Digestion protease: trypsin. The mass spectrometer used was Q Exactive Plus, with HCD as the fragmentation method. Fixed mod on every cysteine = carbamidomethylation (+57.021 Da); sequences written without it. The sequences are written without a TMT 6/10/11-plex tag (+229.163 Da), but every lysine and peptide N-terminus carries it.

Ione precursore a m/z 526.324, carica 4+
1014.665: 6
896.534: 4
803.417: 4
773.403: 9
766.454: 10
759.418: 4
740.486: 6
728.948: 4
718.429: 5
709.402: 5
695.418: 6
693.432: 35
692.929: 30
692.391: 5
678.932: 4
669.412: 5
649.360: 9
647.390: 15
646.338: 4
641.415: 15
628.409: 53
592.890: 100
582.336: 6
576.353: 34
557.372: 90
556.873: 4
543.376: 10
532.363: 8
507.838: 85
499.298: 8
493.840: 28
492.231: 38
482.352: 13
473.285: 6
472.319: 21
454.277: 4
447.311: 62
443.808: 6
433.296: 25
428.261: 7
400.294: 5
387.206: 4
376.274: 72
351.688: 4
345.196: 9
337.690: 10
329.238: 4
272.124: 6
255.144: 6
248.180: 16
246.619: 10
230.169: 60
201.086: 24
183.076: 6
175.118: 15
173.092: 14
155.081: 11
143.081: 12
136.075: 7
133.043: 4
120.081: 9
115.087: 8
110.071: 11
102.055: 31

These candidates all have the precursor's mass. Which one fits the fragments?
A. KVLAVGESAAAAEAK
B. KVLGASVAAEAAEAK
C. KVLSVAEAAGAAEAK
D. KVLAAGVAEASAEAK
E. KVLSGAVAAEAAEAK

(E)

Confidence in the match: 99%
Marked peaks: y1 (376.27), y2 (447.31), y3 (576.35), y4 (647.39), y5 (718.43), b3^2+ (400.29), b4^2+ (443.81), b5^2+ (472.32), b6 (1014.67), b6^2+ (507.84), b7^2+ (557.37), b8^2+ (592.89), b9^2+ (628.41), b10^2+ (692.93), int(AA-CO) (115.09), int(AA) (143.08), int(AE-CO) (173.09), int(AE-H2O) (183.08), int(AE) (201.09), int(AAE) (272.12), imm(E) (102.06), tag ion (230.17), b10^2+ isotope (693.43)